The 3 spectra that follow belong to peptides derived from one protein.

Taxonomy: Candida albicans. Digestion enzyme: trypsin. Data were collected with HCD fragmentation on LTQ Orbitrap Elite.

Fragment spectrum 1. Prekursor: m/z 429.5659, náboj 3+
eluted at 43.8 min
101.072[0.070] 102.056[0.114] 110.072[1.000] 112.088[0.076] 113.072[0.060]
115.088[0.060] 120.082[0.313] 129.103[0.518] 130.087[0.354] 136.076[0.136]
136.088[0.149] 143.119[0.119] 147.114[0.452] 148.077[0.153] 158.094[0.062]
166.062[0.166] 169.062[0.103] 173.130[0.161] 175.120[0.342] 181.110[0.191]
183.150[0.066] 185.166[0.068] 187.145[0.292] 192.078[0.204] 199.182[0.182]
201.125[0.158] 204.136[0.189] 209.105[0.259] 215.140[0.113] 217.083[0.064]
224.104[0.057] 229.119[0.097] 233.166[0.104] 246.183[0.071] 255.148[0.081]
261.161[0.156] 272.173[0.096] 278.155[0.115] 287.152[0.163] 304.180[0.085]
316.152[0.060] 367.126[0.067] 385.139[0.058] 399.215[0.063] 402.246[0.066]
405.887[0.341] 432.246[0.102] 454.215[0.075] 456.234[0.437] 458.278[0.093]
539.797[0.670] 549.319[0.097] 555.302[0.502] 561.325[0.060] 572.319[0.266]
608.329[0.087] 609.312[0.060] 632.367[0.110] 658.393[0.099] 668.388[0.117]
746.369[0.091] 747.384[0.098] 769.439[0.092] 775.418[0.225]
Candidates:
#1 AHFRPEFINR (confidence 99%)
Annotation:
ion	m/z
E immonium	102.056
H immonium	110.072
R-17 immonium	112.088
F immonium	120.082
y_1-17	158.094
y_1	175.120
a_2	181.110
b_2	209.105
y_3	402.246
y_9^3	405.887
y_8^2	539.797
y_4	549.319
y_9^2	608.329
y_6	775.418
Another precursor seems to contribute: EGTDLTIVGHSR/3 at m/z 428.89, with y_3 399.215, y_4 456.234, y_5 555.302, y_6 668.388, y_7 769.439

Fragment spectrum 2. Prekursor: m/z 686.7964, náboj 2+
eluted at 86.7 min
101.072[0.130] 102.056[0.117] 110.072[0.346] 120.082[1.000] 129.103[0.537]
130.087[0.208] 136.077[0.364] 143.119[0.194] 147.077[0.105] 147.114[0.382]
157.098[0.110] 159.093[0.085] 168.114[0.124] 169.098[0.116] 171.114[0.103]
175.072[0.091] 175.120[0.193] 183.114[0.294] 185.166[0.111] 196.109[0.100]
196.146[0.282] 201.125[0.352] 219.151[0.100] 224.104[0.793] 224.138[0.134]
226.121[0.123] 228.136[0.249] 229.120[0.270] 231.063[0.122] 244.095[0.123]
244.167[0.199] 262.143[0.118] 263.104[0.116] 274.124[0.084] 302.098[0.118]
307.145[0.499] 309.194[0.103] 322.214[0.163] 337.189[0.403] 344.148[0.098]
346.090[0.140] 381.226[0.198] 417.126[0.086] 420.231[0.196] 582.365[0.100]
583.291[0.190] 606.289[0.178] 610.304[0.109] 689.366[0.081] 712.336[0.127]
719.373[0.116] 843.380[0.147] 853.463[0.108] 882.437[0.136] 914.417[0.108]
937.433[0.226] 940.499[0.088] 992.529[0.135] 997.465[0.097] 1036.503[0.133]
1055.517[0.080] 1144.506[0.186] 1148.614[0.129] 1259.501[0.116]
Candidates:
#1 LDDDAMEYLC(cam)K (confidence 99%)
Annotation:
ion	m/z
E immonium	102.056
y_1-18	129.103
y_1-17	130.087
Y immonium	136.077
y_1	147.114
a_2	201.125
b_2	229.120
int. DDA	302.098
y_2	307.145
b_3	344.148
int. DDD	346.090
int. DDDA	417.126
y_3	420.231
y_4	583.291
y_5	712.336
y_6	843.380
y_7	914.417
y_10	1259.501
Another precursor seems to contribute: LNFDYITSNER/2 at m/z 686.33, with y_1 175.120, b_2 228.136, y_5 606.289, y_6 719.373, y_7 882.437, y_8 997.465

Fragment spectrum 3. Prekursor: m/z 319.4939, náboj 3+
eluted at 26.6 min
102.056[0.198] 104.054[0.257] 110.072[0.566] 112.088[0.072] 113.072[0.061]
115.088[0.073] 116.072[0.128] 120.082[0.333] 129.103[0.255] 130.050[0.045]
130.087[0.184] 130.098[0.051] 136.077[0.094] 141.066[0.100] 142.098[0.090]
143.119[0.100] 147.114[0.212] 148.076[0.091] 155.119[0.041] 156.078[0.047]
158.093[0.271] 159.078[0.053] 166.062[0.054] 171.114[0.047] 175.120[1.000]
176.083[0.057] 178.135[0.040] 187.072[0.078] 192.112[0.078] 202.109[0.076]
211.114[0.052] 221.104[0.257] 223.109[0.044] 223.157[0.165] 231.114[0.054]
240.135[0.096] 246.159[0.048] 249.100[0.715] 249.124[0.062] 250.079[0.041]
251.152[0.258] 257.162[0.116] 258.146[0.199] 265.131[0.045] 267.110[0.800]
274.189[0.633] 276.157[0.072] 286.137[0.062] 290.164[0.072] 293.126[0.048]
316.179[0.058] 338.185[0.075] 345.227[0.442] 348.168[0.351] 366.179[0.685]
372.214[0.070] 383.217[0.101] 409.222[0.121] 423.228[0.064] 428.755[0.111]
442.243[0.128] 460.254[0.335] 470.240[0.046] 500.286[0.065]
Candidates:
#1 EHVMDAVR (confidence 99%)
Annotation:
ion	m/z
a_1	102.056
M immonium	104.054
H immonium	110.072
R-17 immonium	112.088
int. AV-28	143.119
y_1-17	158.093
int. DA-28	159.078
int. AV	171.114
y_1	175.120
int. DA	187.072
b_2-18	249.100
y_2-17	257.162
b_2	267.110
y_2	274.189
a_3	338.185
y_3	345.227
b_3-18	348.168
b_3	366.179
y_4-18	442.243
y_4	460.254

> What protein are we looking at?
Chaperone ATPase (HSP104, A0A1D8PTP9).

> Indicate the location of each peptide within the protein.
EHVMDAVR (745-752), AHFRPEFINR (753-762), LDDDAMEYLCK (803-813).

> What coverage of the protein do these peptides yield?
Of 899 residues, they cover 29 (3%).